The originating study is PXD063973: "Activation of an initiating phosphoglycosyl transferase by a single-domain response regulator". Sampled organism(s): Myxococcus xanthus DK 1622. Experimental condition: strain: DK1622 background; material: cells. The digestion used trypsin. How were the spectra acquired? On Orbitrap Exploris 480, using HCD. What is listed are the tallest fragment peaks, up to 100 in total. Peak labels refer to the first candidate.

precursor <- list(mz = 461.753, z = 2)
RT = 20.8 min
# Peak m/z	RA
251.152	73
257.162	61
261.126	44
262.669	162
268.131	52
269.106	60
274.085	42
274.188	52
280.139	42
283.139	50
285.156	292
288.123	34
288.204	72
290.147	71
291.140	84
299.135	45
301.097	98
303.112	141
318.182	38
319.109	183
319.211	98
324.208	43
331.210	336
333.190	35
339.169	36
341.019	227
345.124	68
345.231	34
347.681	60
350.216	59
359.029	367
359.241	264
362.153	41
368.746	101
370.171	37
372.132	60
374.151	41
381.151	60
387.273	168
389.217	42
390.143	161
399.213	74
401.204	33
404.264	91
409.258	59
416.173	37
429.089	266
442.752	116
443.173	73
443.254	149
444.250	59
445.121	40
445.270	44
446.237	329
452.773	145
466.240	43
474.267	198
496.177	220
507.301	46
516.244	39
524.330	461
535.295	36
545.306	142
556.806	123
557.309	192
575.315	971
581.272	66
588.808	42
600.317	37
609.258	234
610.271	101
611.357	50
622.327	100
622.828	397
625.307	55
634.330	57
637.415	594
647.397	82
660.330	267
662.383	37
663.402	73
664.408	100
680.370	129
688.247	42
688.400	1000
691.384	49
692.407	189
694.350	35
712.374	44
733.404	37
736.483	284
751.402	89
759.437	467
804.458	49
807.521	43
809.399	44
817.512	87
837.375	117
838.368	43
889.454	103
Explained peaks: 288.20 y2 | 359.24 y3 | 401.20 internal-AITD | 474.27 y4 | 557.31 y5-H2O | 575.32 y5 | 688.40 y6 | 759.44 y7
Call: YAITDAIR (confidence 99%)
Modifications: none; Chemical formula: C41H67N11O13; Calculated monoisotopic mass: 921.4920 Da; Explained intensity: 24%; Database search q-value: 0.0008; From protein: Uncharacterized protein (MXAN_6698, Q1CXQ8); Location: 276-283; Organism: Myxococcus xanthus; Order taken from the database: I7-R8
Probably mixed in: DAGHDIIDVDGVR (3+, m/z 461.23): 274.19 y2 | 331.21 y3 | 381.15 b4 | 446.24 y4 | 496.18 b5 | 545.31 y5 | 660.33 y6 | 837.38 b8